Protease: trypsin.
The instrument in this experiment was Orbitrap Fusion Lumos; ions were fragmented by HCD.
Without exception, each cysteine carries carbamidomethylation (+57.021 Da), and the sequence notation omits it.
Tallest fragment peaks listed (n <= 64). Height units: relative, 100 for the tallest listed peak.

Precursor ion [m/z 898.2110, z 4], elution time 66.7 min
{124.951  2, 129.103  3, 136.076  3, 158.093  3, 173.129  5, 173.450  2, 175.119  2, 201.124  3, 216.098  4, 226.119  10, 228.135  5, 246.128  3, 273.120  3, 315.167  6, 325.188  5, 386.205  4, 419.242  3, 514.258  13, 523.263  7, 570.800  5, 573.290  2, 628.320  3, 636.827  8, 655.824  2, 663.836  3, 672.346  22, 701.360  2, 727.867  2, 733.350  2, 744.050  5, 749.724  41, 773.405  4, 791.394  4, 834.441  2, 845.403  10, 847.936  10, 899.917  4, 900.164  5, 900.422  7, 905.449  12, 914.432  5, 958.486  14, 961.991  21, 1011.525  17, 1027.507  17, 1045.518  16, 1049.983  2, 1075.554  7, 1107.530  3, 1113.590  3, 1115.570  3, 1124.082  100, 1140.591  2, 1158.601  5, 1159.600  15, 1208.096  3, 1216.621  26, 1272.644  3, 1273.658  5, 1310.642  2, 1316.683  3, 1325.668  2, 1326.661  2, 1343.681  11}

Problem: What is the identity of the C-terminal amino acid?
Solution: Arginine [R].

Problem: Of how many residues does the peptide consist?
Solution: 32 residues long.

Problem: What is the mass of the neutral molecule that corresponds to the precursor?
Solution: Neutral mass = 4 × (m/z − 1.00728) = 3588.815 Da.

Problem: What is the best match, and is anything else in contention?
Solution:
  TNGIKDSEISINAPQVIDLQADRYNSQSIPFR - almost certain

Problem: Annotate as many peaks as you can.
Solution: 136.076: Imm-Y | 158.093: y1-NH3 | 173.129: internal IS-CO | 175.119: y1 | 201.124: internal IS | 216.098: b2 | 226.119: internal PQ | 228.135: internal IN | 273.120: b3 | 315.167: b6++ | 325.188: internal PQV | 386.205: b4 | 419.242: y3 | 514.258: b10-H2O++ | 523.263: b10++ | 570.800: b11-H2O++ | 628.320: b12-NH3++ | 636.827: b12++ | 663.836: b13-NH3++ | 672.346: b13++ | 749.724: y19+++ | 773.405: y20+++ | 791.394: y13++ | 834.441: y7 | 845.403: b8 | 847.936: y14++ | 905.449: y15++ | 958.486: b9 | 961.991: y16++ | 1011.525: y17++ | 1027.507: b10-H2O | 1045.518: b10 | 1075.554: y18++ | 1115.570: y19-NH3++ | 1124.082: y19++ | 1140.591: b11-H2O | 1158.601: b11 | 1159.600: y20++ | 1216.621: y21++ | 1272.644: b12 | 1273.658: b12 isotope | 1316.683: y23++ | 1325.668: b13-H2O | 1326.661: b13-NH3 | 1343.681: b13

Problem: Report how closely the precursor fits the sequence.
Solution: Calculated m/z 898.2116 implies an error of -0.7 ppm.